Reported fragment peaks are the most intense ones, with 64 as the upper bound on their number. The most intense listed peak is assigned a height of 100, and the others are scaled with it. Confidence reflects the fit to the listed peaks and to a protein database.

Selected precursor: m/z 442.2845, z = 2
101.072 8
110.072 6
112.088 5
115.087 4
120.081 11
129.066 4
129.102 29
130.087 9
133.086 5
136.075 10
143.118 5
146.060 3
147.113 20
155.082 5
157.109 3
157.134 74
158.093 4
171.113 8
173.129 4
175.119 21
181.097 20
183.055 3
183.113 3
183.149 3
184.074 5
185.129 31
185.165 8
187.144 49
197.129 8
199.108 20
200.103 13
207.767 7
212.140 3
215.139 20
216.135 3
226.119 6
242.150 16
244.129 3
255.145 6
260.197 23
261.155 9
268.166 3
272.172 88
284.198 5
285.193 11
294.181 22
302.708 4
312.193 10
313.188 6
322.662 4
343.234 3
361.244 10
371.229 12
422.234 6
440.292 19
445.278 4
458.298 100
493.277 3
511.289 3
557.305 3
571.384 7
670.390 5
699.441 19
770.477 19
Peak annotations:
m/z 101.072: AG-CO internal
m/z 129.066: AG internal
m/z 129.102: y1-H2O
m/z 130.087: y1-NH3
m/z 147.113: y1
m/z 157.134: a2
m/z 171.113: PT-CO internal
m/z 181.097: PT-H2O internal
m/z 185.129: b2
m/z 187.144: TI-CO internal
m/z 197.129: TI-H2O internal
m/z 199.108: PT internal
m/z 200.103: AGA internal
m/z 215.139: TI internal
m/z 242.150: b3
m/z 260.197: y2
m/z 285.193: a4
m/z 294.181: IPT-H2O internal
m/z 312.193: IPT internal
m/z 313.188: b4
m/z 343.234: y3-H2O
m/z 361.244: y3
m/z 440.292: y4-H2O
m/z 458.298: y4
m/z 571.384: y5
m/z 699.441: y7
m/z 770.477: y8
Putative IDs:
#1 IAGAIPTIK (99%)
Modifications: none | Precursor mass error: +0.7 ppm | Bond coverage: 8 of 8 | Source protein: Phosphoglycerate kinase (pgk-1, P38667) | Protein positions: 41-49 | Observed mass: 882.554 Da

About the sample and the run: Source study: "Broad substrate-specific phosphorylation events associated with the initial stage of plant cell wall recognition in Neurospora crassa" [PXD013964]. The sample was obtained from Neurospora crassa. Sample details: strain: FGSC 2489; genotype: wild type; medium: Vogel's salts, pre-grown on 2% sucrose; treatment: cellobiose; dose: 0.5%; time: 2 minute; extract: IMAC phosphopeptide enrichment. Protein digestion was performed with trypsin. Analysis was carried out on Q Exactive.